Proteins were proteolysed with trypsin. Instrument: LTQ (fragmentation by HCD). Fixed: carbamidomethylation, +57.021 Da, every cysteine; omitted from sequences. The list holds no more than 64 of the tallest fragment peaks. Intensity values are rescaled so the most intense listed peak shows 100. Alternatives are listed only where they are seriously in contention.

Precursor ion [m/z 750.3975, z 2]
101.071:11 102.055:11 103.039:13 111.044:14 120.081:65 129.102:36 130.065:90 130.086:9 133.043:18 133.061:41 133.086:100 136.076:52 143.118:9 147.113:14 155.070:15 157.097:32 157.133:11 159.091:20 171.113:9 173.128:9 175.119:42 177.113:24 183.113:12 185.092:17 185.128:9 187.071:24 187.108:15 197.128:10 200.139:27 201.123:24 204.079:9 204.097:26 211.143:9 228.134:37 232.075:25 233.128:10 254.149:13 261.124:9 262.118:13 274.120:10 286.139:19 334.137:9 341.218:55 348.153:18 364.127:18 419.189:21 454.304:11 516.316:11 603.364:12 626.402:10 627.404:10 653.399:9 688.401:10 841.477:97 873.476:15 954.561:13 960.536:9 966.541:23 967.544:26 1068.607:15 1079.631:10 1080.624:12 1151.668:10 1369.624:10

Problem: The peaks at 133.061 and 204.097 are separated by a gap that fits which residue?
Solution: It works out to 71.036, which fits alanine (A) (residue mass 71.037).

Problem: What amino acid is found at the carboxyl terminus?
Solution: N, asparagine.

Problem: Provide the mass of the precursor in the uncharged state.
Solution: 1498.780 Da, from (m/z − 1.00728) × 2.

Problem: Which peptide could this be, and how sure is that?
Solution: NLLLAQIEQLCAN, probability 0.99

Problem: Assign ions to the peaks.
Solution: 133.061 y1 +N, 204.097 y2 +A, 364.127 y3 +C, 228.134 b2 +NL, 341.218 b3 +L, 454.304 b4 +L, 653.399 b6 +AQ, 187.071 y2-NH3, 200.139 a2, 101.071 imm. Q, 102.055 imm. E, 133.043 imm. C(cam)

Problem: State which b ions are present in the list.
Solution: b2, b3, b4 and b6.

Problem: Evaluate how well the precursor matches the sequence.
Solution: The mass error is -0.6 ppm, as the calculated m/z is 750.3980.

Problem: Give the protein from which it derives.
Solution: Transcription regulator (NOT1, F4HVV6), residues 186 to 198; number of other genes with the same peptide: 4.